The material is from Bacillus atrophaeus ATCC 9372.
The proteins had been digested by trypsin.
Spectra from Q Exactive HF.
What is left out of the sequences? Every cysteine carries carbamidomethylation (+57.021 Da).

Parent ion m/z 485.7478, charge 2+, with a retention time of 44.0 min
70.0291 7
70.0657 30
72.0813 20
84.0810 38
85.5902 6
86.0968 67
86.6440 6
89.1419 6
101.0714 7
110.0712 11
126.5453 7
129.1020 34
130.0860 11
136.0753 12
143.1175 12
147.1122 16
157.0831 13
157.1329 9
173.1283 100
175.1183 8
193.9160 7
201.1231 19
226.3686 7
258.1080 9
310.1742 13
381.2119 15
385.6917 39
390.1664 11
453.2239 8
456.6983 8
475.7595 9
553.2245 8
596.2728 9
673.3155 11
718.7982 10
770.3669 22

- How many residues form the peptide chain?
  Residue count: 8.

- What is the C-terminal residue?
  K (lysine).

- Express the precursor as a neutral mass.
  969.481 Da, where the mass equals 2 times (m/z − 1.00728).

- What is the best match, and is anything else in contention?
  TVPYEYAK
Assignment confidence: 0.98

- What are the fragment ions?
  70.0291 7 ?
70.0657 30 imm. P
72.0813 20 imm. V
84.0810 38 imm. K-NH3
85.5902 6 ?
86.0968 67 ?
86.6440 6 ?
89.1419 6 ?
101.0714 7 ?
110.0712 11 ?
126.5453 7 ?
129.1020 34 y1-H2O
130.0860 11 y1-NH3
136.0753 12 imm. Y
143.1175 12 ?
147.1122 16 y1
157.0831 13 ?
157.1329 9 ?
173.1283 100 a2
175.1183 8 ?
193.9160 7 ?
201.1231 19 b2
226.3686 7 ?
258.1080 9 ?
310.1742 13 ?
381.2119 15 y3
385.6917 39 y6(2+)
390.1664 11 PYE internal
453.2239 8 ?
456.6983 8 ?
475.7595 9 ?
553.2245 8 PYEY internal
596.2728 9 ?
673.3155 11 y5
718.7982 10 ?
770.3669 22 y6